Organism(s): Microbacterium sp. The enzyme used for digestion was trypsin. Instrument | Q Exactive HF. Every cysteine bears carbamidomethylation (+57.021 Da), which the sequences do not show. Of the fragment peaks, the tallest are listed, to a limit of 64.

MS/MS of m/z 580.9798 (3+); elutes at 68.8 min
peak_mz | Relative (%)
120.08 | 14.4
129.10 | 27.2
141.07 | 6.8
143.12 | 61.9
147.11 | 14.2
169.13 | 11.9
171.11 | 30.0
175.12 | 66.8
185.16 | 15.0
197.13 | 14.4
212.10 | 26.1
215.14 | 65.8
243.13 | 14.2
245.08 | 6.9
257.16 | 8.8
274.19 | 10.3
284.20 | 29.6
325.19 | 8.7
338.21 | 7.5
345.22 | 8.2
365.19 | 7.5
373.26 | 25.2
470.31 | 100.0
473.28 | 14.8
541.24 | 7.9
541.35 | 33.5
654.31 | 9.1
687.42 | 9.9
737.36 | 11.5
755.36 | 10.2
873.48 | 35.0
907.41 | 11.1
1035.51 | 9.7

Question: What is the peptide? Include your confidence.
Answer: DRPDGLTLGETIQGLR
Certainty: confident, 99%
Other possibilities: none

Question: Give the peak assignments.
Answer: y1 = 175.12, y8 = 873.48, y4 = 473.28, b7-18 = 737.36, b7 = 755.36, y6 = 687.42, b6 = 654.31, y3 = 345.22, b5 = 541.24